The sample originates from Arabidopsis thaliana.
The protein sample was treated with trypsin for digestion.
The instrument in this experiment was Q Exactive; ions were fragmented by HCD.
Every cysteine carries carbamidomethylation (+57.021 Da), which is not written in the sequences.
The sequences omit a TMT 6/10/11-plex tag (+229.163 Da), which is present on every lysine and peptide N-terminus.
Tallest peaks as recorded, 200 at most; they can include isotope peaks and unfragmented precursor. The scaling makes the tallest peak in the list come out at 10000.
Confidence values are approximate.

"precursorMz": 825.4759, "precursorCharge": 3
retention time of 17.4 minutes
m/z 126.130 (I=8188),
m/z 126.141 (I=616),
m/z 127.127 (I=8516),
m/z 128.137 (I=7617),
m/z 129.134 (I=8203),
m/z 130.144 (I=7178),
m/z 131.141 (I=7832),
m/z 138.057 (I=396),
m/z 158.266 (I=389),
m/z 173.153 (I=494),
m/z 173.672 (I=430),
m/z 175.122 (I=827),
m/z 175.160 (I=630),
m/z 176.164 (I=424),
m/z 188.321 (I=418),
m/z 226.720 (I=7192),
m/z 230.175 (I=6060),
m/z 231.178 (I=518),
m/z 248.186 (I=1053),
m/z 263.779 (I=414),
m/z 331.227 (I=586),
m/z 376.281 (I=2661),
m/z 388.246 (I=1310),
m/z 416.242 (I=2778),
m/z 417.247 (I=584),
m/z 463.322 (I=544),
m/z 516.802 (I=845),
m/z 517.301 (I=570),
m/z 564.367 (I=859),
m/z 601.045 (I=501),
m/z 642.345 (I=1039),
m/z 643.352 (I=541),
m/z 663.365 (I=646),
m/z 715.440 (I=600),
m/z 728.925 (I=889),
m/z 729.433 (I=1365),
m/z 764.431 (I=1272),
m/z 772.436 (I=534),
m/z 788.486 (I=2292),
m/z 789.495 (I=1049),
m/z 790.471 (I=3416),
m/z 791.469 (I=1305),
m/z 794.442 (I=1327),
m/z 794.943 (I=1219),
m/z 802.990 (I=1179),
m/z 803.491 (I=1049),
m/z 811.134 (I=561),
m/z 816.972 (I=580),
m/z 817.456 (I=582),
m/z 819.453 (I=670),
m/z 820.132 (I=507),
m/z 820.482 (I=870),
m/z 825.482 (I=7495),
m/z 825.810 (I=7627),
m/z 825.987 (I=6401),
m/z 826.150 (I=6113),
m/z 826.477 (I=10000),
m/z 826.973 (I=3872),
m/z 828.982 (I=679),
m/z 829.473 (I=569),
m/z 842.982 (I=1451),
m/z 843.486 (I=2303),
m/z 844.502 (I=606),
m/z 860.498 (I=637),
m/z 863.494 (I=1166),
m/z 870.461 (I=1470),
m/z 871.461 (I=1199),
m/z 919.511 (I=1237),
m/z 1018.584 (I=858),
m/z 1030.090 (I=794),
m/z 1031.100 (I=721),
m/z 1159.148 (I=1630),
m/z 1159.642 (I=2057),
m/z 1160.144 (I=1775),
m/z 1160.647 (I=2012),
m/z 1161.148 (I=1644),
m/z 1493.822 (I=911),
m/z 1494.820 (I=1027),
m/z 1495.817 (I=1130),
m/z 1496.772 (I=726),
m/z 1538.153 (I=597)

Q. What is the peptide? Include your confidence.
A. GEPEIDTQKVEPETSK [very strong]

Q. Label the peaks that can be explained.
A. 126.130 tag reporter, 127.127 tag reporter, 128.137 tag reporter, 129.134 tag reporter, 130.144 tag reporter, 131.141 tag reporter, 230.175 intact tag, 231.178 intact tag M+1, 376.281 y1+, 388.246 a2+, 416.242 b2+, 417.247 b2+ M+1, 463.322 y2+, 564.367 y3+, 642.345 b4+, 643.352 b4+ M+1, 728.925 b9++, 729.433 b9++ M+1, 790.471 y5+, 791.469 y5+ M+1, 802.990 y10++, 803.491 y10++ M+1, 825.482 precursor+++, 825.810 precursor+++ M+1, 826.150 precursor+++ M+2, 826.477 precursor+++ M+3, 842.982 b11++, 843.486 b11++ M+1, 860.498 y11++, 870.461 b6+, 871.461 b6+ M+1, 919.511 y6+, 1018.584 y7+, 1030.090 y14++